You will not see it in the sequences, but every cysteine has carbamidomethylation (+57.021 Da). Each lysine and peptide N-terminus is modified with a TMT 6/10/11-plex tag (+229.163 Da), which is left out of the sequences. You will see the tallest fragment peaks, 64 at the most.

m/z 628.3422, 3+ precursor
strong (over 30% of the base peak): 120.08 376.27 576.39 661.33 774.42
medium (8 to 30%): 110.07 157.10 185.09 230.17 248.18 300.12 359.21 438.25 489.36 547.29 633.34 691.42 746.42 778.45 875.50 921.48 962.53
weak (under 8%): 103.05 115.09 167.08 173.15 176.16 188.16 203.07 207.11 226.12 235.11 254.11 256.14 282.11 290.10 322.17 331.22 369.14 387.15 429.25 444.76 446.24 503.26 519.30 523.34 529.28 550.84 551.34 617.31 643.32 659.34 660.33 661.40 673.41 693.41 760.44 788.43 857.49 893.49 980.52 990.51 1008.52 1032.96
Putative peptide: ESTNIFSPSDSLK
P(correct): 0.99
Alternative assignments: none
Chemical formula: C77[13C]8H137N17[15N]2O28 | Theoretical neutral mass: 1882.0090 Da | Mass error: -2.2 ppm | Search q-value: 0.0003 | Protein's organism: Mus musculus | Neutral mass: 1882.005 Da | Order not shown by the fragments: none
Peak labels: {"F immonium": 120.08, "int. SP-28": 157.10, "int. SP-18": 167.08, "int. SP": 185.09, "int. SD": 203.07, "int. FS-28": 207.11, "tag ion": 230.17, "int. FS": 235.11, "int. PSD-18": 282.11, "int. SDS": 290.10, "int. PSD": 300.12, "a1": 331.22, "b1": 359.21, "y1": 376.27, "int. SPSD": 387.15, "y6-18^2+": 429.25, "y6^2+": 438.25, "b2": 446.24, "y2": 489.36, "a3": 519.30, "b3-18": 529.28, "b3": 547.29, "y3": 576.39, "a4": 633.34, "b4-18": 643.32, "b4": 661.33, "y4-18": 673.41, "y4": 691.42, "a5": 746.42, "y5-18": 760.44, "b5": 774.42, "y5": 778.45, "y6-18": 857.49, "y6": 875.50, "a6": 893.49, "b6": 921.48, "y7": 962.53, "a7": 980.52, "b7-18": 990.51, "b7": 1008.52}

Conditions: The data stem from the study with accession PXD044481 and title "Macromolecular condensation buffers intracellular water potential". The sample comes from Mus musculus. Lysis in urea, Lys-C/trypsin digestion, TMT10plex labelling, pooled, basic pH reverse-phase fractionation into 18 fractions, nanoLC-MS/MS on Q Exactive Plus, data-dependent acquisition. Recorded for this sample: material: primary lung fibroblasts; tmt channels: control, hypoosmotic, hyperosmotic, low temperature, high temperature (duplicates) mixed in one run. The sample was digested using trypsin. The peptide ions were fragmented by HCD.